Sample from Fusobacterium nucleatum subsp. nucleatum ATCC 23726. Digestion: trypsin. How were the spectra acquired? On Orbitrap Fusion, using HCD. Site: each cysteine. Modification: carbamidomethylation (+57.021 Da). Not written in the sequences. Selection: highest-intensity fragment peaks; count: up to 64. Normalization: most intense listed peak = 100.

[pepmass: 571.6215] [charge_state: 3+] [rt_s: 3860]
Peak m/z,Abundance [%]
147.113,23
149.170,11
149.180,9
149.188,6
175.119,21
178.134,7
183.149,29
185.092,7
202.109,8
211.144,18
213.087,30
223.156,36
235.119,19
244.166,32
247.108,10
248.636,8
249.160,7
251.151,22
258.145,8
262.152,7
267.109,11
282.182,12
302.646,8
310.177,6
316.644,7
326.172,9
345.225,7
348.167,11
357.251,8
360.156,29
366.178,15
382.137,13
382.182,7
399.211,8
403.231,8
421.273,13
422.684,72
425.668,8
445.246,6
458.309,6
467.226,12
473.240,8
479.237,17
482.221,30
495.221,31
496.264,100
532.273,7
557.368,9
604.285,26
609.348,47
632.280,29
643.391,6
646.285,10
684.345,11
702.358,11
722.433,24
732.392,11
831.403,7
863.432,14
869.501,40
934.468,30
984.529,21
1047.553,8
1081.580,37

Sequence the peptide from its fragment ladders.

The uncharged mass of the precursor at m/z 571.6215 (3+) is 1711.843 Da.

y series, reading in from the C-terminus, initial value water plus a proton (19.018):
y1 175.119: +156.101 = R
y2 262.152: +87.033 = S
y3 399.211: +137.059 = H
y4 496.264: +97.053 = P
y5 609.348: +113.084 = L/I
y6 722.433: +113.085 = L/I
y7 869.501: +147.068 = F
y8 984.529: +115.028 = D
y9 1081.580: +97.051 = P
Interval from the last y ion to the full peptide (MH+): 631.27 = an open gap

From a start of one proton (1.007), the b ions read from the N-terminal end:
b2 251.151: +250.144 = maybe H + L/I; order not shown
b3 366.178: +115.027 = D
b4 495.221: +129.043 = E
b5 632.280: +137.059 = H

Result: {250.144}DEHPDFLLPHSR, incomplete where a mass is shown. L is written for L/I.

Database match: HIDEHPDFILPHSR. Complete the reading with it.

250.144 = HI (calculated 250.143)
Calculated mass 1711.843 Da; observed 1711.843 Da.

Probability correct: 99%
Peak assignments:
175.119,y(1)+
183.149,internal LP-CO
185.092,internal PD-CO
211.144,internal LP
213.087,internal PD
223.156,a(2)+
235.119,internal HP
248.636,y(4)++
251.151,b(2)+
262.152,y(2)+
267.109,internal EH
316.644,b(5)++
348.167,b(3)-H2O+
360.156,internal PDF
366.178,b(3)+
382.137,internal DEH
382.182,y(3)-NH3+
399.211,y(3)+
422.684,b(7)++
467.226,a(4)+
473.240,internal PDFI
479.237,y(4)-NH3+
495.221,b(4)+
496.264,y(4)+
604.285,a(5)+
609.348,y(5)+
632.280,b(5)+
722.433,y(6)+
869.501,y(7)+
984.529,y(8)+
1081.580,y(9)+